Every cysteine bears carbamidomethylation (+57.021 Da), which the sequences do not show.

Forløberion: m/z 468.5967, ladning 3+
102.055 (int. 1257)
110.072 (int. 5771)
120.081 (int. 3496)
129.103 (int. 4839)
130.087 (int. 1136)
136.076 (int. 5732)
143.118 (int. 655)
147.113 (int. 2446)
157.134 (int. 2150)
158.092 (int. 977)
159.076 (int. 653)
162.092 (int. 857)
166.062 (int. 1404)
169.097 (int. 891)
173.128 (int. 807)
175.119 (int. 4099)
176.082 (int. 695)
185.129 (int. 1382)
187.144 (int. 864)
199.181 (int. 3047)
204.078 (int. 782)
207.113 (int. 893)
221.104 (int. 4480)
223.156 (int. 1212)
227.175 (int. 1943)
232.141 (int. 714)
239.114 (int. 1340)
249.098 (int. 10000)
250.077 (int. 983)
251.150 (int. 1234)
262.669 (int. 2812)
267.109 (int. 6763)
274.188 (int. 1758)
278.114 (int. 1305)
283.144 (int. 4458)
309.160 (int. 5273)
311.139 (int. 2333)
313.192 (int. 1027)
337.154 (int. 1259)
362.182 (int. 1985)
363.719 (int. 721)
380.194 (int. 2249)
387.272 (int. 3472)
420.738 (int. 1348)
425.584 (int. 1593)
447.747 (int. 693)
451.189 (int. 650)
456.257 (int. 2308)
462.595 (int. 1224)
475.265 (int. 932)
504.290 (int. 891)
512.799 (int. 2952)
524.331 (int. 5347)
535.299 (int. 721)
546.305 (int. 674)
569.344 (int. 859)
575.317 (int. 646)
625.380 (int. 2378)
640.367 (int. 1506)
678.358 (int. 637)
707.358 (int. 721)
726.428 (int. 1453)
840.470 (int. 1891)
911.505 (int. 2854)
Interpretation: EHILANTTHIVR
How sure: 0.99
Modifications: none
Monoisotopic mass: 1402.7681 Da
Intensity explained: 62%
Bond coverage: 11 of 11
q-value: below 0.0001
Species: Ectocarpus siliculosus
Precursor neutral mass: 1402.768 Da
Order not fixed by the main ion series: none
Identified fragments: a(1) 102.055, imm H 110.072, internal LA-CO 157.134, y(1)-NH3 158.092, y(1) 175.119, internal LA 185.129, internal IL-CO 199.181, internal HI-CO 223.156, internal IL 227.175, a(2) 239.114, b(2)-H2O 249.098, internal HI 251.150, y(4)++ 262.669, b(2) 267.109, y(2) 274.188, y(5)++ 313.192, b(3)-H2O 362.182, y(6)++ 363.719, b(3) 380.194, y(3) 387.272, y(7)++ 420.738, y(11)+++ 425.584, y(8)-NH3++ 447.747, y(8)++ 456.257, parent-H2O+++ 462.595, b(4)-H2O 475.265, y(9)-NH3++ 504.290, y(9)++ 512.799, y(4) 524.331, b(5)-H2O 546.305, y(10)++ 569.344, y(5) 625.380, b(6) 678.358, y(6) 726.428, y(7) 840.470, y(8) 911.505

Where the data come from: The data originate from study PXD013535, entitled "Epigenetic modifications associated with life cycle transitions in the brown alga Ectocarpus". Sample: Ectocarpus siliculosus. Recorded for this sample: strain: Ec32; material: histones from isolated nuclei; extract: acid-extracted histones, SDS-PAGE gel band, protease digest. Proteolysis: trypsin. Which instrument and fragmentation? Q Exactive HF-X and HCD.